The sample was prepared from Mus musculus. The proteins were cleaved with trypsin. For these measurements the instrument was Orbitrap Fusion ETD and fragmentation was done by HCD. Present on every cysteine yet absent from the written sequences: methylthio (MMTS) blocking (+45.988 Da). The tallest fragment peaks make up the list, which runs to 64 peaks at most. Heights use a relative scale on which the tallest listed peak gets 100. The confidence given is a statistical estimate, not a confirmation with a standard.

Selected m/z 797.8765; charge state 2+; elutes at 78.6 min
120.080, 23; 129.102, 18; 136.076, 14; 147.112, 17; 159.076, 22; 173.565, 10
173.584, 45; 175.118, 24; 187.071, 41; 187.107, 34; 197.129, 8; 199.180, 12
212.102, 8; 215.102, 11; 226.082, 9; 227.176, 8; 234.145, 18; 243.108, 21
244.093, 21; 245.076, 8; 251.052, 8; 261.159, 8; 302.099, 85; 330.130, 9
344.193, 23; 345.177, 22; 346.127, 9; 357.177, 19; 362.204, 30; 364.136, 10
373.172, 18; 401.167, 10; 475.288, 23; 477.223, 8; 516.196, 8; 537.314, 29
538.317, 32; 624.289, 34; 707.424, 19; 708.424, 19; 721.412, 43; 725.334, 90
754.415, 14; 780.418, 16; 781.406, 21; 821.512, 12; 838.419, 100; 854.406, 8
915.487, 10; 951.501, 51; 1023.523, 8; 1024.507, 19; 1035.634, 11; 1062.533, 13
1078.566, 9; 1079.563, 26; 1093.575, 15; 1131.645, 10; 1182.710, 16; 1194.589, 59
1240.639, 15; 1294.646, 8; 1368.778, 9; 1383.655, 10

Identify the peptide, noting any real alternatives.
GEDVDQLITCIQSK
Conf.: almost certain
Lower-ranked matches: none found

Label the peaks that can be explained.
838.419 -> y7; 725.334 -> y6; 302.099 -> b3; 1194.589 -> y10; 951.501 -> y8; 187.071 -> b2; 187.107 -> internal DV-CO; 624.289 -> y5; 362.204 -> y3; 1079.563 -> y9; 344.193 -> y3-H2O; 475.288 -> y4; 159.076 -> a2; 345.177 -> y3-NH3; 244.093 -> internal DQ; 357.177 -> internal DQL; 234.145 -> y2; 373.172 -> a4; 129.102 -> y1-H2O; 147.112 -> y1; 1062.533 -> y9-NH3; 199.180 -> internal LI-CO; 215.102 -> internal DV; 364.136 -> internal ITC; 401.167 -> b4; 330.130 -> internal DVD; 346.127 -> internal ITC-H2O; 477.223 -> internal LITC; 251.052 -> internal TC; 245.076 -> internal ED; 516.196 -> b5; 227.176 -> internal LI

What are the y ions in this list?
y1, y2, y3, y4, y5, y6, y7, y8, y9 and y10.